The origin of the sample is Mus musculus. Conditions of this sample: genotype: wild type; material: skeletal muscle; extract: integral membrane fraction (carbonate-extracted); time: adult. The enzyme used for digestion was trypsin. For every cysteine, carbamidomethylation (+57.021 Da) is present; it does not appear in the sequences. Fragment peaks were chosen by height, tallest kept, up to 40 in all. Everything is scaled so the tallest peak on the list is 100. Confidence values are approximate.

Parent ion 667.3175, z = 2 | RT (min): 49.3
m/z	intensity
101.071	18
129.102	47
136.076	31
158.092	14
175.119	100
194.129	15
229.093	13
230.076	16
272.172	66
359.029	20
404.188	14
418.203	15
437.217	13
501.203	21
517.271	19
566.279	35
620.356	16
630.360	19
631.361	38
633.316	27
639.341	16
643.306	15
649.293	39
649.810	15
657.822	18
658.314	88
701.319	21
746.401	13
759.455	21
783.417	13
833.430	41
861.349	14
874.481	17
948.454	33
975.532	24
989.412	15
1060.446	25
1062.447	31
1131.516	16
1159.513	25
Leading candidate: S[+27.9949]NRDSLCQAVR
Estimated confidence: possible, 55%
Alternatives: [+27.9949]-SNRDSLCQAVR - unlikely, 25%
The site of the modification is ambiguous.
Precursor neutral mass: 1332.620 Da
Explained peaks (best match):
mz,ion
101.07,Imm-Q
158.09,y1-NH3
175.12,y1
230.08,b2
501.20,b4
633.32,y5
658.31,prec-H2O++
701.32,b6
746.40,y6
833.43,y7
861.35,b7
948.45,y8
989.41,b8
1060.45,b9
1131.52,a10
1159.51,b10